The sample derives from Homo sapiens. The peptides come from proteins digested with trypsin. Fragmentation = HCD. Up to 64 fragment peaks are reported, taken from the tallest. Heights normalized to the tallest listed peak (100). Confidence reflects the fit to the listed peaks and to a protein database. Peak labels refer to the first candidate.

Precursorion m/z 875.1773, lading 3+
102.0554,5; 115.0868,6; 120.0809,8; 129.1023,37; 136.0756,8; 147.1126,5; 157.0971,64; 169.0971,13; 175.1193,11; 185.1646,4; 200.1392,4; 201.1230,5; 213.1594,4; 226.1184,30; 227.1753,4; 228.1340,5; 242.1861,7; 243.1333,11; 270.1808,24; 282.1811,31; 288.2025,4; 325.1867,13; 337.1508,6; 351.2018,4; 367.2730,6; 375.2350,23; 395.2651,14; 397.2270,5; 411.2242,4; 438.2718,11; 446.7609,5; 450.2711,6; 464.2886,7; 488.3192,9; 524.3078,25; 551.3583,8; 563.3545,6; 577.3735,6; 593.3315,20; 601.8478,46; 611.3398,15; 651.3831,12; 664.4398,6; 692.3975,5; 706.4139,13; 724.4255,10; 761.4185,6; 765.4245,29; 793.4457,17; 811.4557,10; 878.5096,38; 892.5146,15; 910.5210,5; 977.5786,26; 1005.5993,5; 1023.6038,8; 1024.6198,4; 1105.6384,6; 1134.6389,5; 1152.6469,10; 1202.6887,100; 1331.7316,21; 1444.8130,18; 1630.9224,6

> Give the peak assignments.
immonium E 102.0554
a1 129.1023
immonium Y 136.0756
b1 157.0971
int PA 169.0971
y1 175.1193
int VL-CO 185.1646
int QV-CO 200.1392
int SL 201.1230
int VL 213.1594
int PQ 226.1184
int LL 227.1753
int QV 228.1340
a2 242.1861
int LE 243.1333
b2 270.1808
int IPA 282.1811
y2 288.2025
int PQV 325.1867
y3 375.2350
int IPAL 395.2651
b4 438.2718
y4 488.3192
int PALLE 524.3078
b5 551.3583
y10-NH3^2 593.3315
y10^2 601.8478
int PALLES 611.3398
y5 651.3831
b6 664.4398
y6 765.4245
y7 878.5096
y8 977.5786
y9 1105.6384
y10 1202.6887
y11 1331.7316
y12 1444.8130
y14 1630.9224

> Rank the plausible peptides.
(+43.01)-LIPALLESLSVLEPQVLNYLSLR - 0.99

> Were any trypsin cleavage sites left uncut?
No.